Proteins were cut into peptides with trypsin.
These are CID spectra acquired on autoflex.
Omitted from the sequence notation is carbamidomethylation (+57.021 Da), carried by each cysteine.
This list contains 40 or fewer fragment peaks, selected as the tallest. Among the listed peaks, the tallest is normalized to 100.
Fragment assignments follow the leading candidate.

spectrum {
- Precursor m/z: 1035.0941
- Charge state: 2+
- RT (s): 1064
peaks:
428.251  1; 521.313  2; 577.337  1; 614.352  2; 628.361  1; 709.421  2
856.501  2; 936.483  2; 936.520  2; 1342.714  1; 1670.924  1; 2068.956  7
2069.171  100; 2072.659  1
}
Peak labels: 521.313 y5, 614.352 b6, 628.361 y13++, 709.421 b7-H2O, 856.501 y8, 1670.924 y17, 2069.171 prec
ID: VVSIQSLSGTGALHVVGAFVK (prob. 90%)
Modified residues: none
Formula: C94H157N25O27
Mass error: +2.7 ppm
Bonds covered: 5 of 20
Precursor neutral mass: 2068.174 Da
Stretches of unproven order: V1-I4, Q5-S6, L7-S8, G9-L13, H14-V16, G17-K21